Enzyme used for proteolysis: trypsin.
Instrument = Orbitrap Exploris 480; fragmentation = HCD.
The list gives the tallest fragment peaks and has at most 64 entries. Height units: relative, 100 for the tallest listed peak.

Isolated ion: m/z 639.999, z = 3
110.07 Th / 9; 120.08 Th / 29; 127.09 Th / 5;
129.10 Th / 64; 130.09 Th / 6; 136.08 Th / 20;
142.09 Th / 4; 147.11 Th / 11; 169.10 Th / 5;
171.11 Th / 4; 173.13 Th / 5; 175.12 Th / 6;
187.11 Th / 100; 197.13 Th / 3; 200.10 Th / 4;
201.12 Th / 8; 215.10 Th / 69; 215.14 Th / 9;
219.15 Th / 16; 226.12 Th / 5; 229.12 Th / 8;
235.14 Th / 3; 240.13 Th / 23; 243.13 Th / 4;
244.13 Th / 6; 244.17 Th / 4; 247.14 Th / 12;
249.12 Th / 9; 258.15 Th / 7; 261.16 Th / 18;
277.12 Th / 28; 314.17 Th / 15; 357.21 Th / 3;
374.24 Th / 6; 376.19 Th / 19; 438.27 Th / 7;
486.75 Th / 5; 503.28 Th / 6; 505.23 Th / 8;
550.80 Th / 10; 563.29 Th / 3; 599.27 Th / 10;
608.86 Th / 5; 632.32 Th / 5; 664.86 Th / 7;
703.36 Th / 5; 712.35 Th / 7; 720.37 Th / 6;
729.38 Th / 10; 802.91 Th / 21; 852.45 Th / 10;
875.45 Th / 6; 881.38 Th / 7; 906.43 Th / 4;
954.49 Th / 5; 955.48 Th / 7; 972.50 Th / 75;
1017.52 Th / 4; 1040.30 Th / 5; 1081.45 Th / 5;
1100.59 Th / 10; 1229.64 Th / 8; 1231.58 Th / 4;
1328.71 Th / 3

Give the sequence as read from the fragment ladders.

Since the precursor at m/z 639.999 has charge 3+, its neutral mass is 1916.975 Da.

With water plus a proton (19.018) as the starting point, the y ladder from the C-terminus reads:
y1 147.11: +128.09 = K
y2 261.16: +114.05 = N
y3 374.24: +113.08 = L/I
y4 503.28: +129.04 = E
y5 632.32: +129.04 = E
y6 703.36: +71.04 = A
y8 875.45: +172.09 = a gap (could be A + T, in either order)
y9 972.50: +97.05 = P
y10 1100.59: +128.09 = K
y11 1229.64: +129.05 = E
y12 1328.71: +99.07 = V
Delta (MH+ - last y): 589.27 = an open gap

For the b series, read from the N-terminus and start from a proton (1.007):
b2 215.10: +214.09 = a gap (could be D + V, in either order)
b3 314.17: +99.07 = V

The complement of y 1328.71 lies 276.11 from b 314.17: a gap (could be E + F, in either order)

Reading, N- to C-terminus: [214.09 Da]V[276.11 Da]VEKP[172.09 Da]AEELNK (unresolved stretches are given as masses). L stands for leucine or isoleucine, which have the same mass.

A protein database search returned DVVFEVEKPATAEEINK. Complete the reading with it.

Gap 214.09 -> DV (214.095)
Gap 276.11 -> FE (276.111)
Gap 172.09 -> AT (172.085)
Its calculated mass is 1916.973 Da, and the precursor gives 1916.975.

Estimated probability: 99%
Explained peaks: {"a2": 187.11, "y9": 972.50, "b2": 215.10, "y1-H2O": 129.10, "Imm-F": 120.08, "FE internal": 277.12, "EK-H2O internal": 240.13, "y14²⁺": 802.91, "VFE internal": 376.19, "y2": 261.16, "VF-CO internal": 219.15, "b3": 314.17, "VF internal": 247.14, "y1": 147.11, "y13²⁺": 729.38, "y15²⁺": 852.45, "y10²⁺": 550.80, "PATAEE internal": 599.27, "y10": 1100.59, "EI-CO internal": 215.14, "FE-CO internal": 249.12, "FEVE internal": 505.23, "EV internal": 229.12, "EV-CO internal": 201.12, "y11": 1229.64, "y9-NH3": 955.48, "y12²⁺": 664.86, "EK internal": 258.15, "y13-H2O²⁺": 720.37, "y1-NH3": 130.09, "y3": 374.24, "y8": 875.45, "y4": 503.28, "y2-NH3": 244.13, "y9²⁺": 486.75, "y9-H2O": 954.49, "PA internal": 169.10, "y5": 632.32, "y6": 703.36, "EI internal": 243.13, "y3-NH3": 357.21, "y12": 1328.71}